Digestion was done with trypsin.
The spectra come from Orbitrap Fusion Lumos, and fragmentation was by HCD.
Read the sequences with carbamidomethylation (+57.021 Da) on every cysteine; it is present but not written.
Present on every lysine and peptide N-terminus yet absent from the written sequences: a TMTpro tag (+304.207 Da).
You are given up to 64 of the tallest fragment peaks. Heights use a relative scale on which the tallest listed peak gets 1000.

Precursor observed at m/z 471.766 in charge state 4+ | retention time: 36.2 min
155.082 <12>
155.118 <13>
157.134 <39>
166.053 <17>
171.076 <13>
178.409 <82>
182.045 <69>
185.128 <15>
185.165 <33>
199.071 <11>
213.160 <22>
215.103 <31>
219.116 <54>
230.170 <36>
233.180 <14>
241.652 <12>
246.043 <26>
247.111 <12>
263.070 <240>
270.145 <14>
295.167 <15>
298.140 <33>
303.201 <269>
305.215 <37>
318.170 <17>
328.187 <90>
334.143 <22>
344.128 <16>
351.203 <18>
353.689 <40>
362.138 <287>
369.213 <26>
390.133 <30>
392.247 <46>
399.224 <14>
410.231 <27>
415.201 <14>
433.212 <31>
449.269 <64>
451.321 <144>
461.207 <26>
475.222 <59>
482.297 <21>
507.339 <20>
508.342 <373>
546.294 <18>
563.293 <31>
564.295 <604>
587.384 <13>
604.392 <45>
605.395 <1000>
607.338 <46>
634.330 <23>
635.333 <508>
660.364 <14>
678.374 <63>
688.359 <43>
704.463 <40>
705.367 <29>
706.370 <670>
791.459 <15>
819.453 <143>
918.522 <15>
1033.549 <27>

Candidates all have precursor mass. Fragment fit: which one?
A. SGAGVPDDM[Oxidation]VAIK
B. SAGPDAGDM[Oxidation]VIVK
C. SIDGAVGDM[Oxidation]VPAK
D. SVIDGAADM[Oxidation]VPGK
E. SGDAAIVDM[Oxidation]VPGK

The answer is E, SGDAAIVDM[Oxidation]VPGK. b and y ions with a match: 3 for A, 2 for B, 2 for C, 9 for D and 13 for E.

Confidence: near certain
Marked peaks:
y1 +K 451.321
y2 +G 508.342
y3 +P 605.395
y3++ 303.201
y4 +V 704.463
b1 +S 392.247
b2 +G 449.269
b3 +D 564.295
b4 +A 635.333
b5 +A 706.370
b6 +I 819.453
b7 +V 918.522
b8 +D 1033.549
y3-H2O 587.384
b5-H2O 688.359
a4 607.338
a5 678.374
a6 791.459
internal PG 155.082
internal AI-CO 157.134
internal AI 185.128
internal IV-CO 185.165
internal IV 213.160
internal VD 215.103
internal M[Oxidation]V-CO 219.116
internal M[Oxidation]V 247.111
internal DM[Oxidation] 263.070
internal IVD 328.187
internal VDM[Oxidation] 362.138
internal AIVD 399.224
internal VDM[Oxidation]V 461.207
internal IVDM[Oxidation] 475.222
whole tag 305.215